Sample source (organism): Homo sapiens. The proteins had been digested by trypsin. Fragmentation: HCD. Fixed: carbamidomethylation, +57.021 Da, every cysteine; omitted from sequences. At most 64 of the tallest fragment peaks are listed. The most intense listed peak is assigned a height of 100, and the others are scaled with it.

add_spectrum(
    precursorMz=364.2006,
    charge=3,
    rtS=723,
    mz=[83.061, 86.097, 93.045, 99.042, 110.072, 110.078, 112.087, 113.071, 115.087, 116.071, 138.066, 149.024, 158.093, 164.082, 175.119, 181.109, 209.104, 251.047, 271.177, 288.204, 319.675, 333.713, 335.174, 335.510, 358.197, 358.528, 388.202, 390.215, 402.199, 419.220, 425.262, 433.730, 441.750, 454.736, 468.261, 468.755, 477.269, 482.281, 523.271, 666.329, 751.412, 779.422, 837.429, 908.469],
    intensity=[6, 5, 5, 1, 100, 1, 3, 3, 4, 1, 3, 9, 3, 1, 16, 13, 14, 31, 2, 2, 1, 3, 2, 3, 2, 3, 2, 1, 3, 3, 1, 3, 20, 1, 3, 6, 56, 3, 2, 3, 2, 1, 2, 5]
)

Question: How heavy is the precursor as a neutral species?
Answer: Using (m/z − 1.00728) × 3, the mass is 1089.580 Da.

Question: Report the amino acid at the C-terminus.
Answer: Arginine, i.e. R.

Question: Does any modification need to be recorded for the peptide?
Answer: Yes, the peptide bears dimethylation on R5.

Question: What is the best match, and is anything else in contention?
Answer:
1) HASER[+28.0313]GHLR - 90%

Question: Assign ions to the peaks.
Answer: 86.097 -> L/I immonium, 110.072 -> H immonium, 112.087 -> R-NH3 immonium, 158.093 -> y1-NH3, 175.119 -> y1, 181.109 -> a2, 209.104 -> b2, 271.177 -> y2-NH3, 288.204 -> y2, 333.713 -> y5²⁺, 358.197 -> prec-H2O³⁺, 358.528 -> prec-NH3³⁺, 402.199 -> b7²⁺, 425.262 -> y3, 441.750 -> y7²⁺, 468.261 -> y8-H2O²⁺, 468.755 -> y8-NH3²⁺, 477.269 -> y8²⁺, 482.281 -> y4, 666.329 -> b6

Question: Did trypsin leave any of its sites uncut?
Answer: Missed sites: 0.